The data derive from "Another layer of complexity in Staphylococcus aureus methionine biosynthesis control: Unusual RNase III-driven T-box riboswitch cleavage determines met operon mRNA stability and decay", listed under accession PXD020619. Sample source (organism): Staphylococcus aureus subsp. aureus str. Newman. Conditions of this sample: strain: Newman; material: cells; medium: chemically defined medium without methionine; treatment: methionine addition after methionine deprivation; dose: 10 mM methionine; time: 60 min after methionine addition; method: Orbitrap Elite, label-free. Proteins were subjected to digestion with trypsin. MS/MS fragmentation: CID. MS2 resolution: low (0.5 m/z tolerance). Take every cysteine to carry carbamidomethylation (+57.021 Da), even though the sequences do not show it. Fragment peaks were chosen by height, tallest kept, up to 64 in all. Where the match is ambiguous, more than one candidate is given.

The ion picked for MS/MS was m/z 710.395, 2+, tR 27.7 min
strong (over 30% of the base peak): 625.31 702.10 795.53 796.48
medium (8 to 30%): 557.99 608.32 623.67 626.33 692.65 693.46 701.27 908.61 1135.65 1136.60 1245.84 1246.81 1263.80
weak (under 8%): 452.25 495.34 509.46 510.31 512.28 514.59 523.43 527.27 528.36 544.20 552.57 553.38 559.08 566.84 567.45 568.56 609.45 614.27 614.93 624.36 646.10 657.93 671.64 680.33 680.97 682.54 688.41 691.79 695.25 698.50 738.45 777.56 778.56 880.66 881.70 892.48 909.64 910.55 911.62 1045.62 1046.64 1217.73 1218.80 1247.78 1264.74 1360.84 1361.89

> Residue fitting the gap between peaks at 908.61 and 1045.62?
With a residue mass of 137.06, histidine (H) matches the gap of 137.01.

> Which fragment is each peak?
512.28 = y4 | 682.54 = y6 +GI | 795.53 = y7 +I | 1135.65 = y10 +PQD | 1263.80 = y11 +Q | 510.31 = b4 | 738.45 = b6 +DI | 908.61 = b8 +GI | 1045.62 = b9 +H | 1245.84 = b11 +SI | 495.34 = y4-NH3 | 892.48 = y8-H2O | 608.32 = b5-NH3 | 557.99 = b10-H2O^2+ | 623.67 = b11^2+ or y11-H2O^2+ | 625.31 = b5 or y5 | 701.27 = parent-H2O^2+ | 609.45 = b5-NH3 iso1 | 796.48 = y7 iso1 | 909.64 = b8 iso1 | 1046.64 = b9 iso1 | 1136.60 = y10 iso1 | 1246.81 = b11 iso1 | 1264.74 = y11 iso1

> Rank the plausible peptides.
RQPQDIGIHSIR, very strong

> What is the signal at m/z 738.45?
m/z 738.45, ion b6, the first 6 residues (RQPQDI), charge 1+.